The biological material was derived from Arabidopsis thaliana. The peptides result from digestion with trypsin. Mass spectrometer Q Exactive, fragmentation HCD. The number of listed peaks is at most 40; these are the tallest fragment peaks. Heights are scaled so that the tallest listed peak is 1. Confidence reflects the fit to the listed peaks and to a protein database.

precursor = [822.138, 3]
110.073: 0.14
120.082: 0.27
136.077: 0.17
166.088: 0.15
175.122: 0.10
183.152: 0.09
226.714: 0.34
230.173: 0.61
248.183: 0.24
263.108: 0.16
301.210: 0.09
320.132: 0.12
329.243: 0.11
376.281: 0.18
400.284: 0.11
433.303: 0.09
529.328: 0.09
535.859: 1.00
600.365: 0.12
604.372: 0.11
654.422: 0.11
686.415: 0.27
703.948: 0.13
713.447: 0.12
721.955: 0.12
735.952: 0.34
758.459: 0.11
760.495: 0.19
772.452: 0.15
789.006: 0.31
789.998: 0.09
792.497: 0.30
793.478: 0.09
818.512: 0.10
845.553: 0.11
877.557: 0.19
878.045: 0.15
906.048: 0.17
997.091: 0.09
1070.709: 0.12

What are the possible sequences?
[+229.1629]-AVEAIK[+229.1629]PGM[+15.9949]VLGLGTGSTAAF
P(correct): 85%

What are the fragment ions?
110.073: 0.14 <?>
120.082: 0.27 <imm. F>
136.077: 0.17 <?>
166.088: 0.15 <y(1)>
175.122: 0.10 <?>
183.152: 0.09 <?>
226.714: 0.34 <?>
230.173: 0.61 <whole tag>
248.183: 0.24 <?>
263.108: 0.16 <?>
301.210: 0.09 <b(1)>
320.132: 0.12 <?>
329.243: 0.11 <?>
376.281: 0.18 <?>
400.284: 0.11 <b(2)>
433.303: 0.09 <?>
529.328: 0.09 <b(3)>
535.859: 1.00 <b(6)++>
600.365: 0.12 <b(4)>
604.372: 0.11 <b(8)-NH3++>
654.422: 0.11 <?>
686.415: 0.27 <b(9)++>
703.948: 0.13 <?>
713.447: 0.12 <b(5)>
721.955: 0.12 <?>
735.952: 0.34 <b(10)++>
758.459: 0.11 <?>
760.495: 0.19 <?>
772.452: 0.15 <?>
789.006: 0.31 <?>
789.998: 0.09 <?>
792.497: 0.30 <b(11)++>
793.478: 0.09 <?>
818.512: 0.10 <?>
845.553: 0.11 <?>
877.557: 0.19 <b(13)++>
878.045: 0.15 <b(13)++ M+1>
906.048: 0.17 <b(14)++>
997.091: 0.09 <?>
1070.709: 0.12 <b(6)>